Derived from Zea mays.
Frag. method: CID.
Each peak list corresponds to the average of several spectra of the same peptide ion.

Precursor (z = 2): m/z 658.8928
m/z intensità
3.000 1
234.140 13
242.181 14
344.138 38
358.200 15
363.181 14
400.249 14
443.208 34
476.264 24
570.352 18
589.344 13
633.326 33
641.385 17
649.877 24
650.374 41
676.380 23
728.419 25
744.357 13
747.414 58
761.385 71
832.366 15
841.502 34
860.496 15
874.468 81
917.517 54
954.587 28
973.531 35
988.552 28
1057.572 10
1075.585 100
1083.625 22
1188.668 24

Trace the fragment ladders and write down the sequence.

Neutral mass 1315.771 Da (precursor m/z 658.8928, 2+).

The y-ion series, read from the C-terminus, with a start of 19.018 (water plus a proton):
y2 234.140: +215.122 = maybe K + S; order not shown
y3 363.181: +129.041 = E
y4 476.264: +113.083 = L/I
y5 589.344: +113.080 = L/I
y6 676.380: +87.036 = S
y7 747.414: +71.034 = A
y8 860.496: +113.082 = L/I
y9 917.517: +57.021 = G
y10 988.552: +71.035 = A
y11 1075.585: +87.033 = S
y12 1188.668: +113.083 = L/I
Subtract the last y ion from the whole peptide (MH+): 128.11 = K

b ions, from the N-terminus, starting at a proton (1.007):
b2 242.181: +241.174 = maybe K + L/I; order not shown
b4 400.249: +158.068 = maybe A + S, or G + T; order not shown
b6 570.352: +170.103 = maybe A + V, or G + L/I; order not shown
b7 641.385: +71.033 = A
b8 728.419: +87.034 = S
b9 841.502: +113.083 = L/I
b10 954.587: +113.085 = L/I
b11 1083.625: +129.038 = E
Mass difference, last b ion to MH+ minus H2O: 215.14 = maybe K + S; order not shown

Reading, N- to C-terminus: KLSAGLASLLE<215.122> (unresolved stretches are given as masses). L = Leu or Ile.

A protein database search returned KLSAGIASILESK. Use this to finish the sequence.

Gap 215.122 -> SK (215.127)
The peptide's calculated mass is 1315.771 Da.

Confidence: very strong, 99%
Peak labels: 234.140 = y_2; 363.181 = y_3; 476.264 = y_4; 589.344 = y_5; 676.380 = y_6; 747.414 = y_7; 860.496 = y_8; 917.517 = y_9; 988.552 = y_10; 1075.585 = y_11; 1188.668 = y_12; 242.181 = b_2; 400.249 = b_4; 570.352 = b_6; 641.385 = b_7; 728.419 = b_8; 841.502 = b_9; 954.587 = b_10; 1083.625 = b_11; 1057.572 = y_11-18; 649.877 = parent-18(2+); 650.374 = parent-17(2+)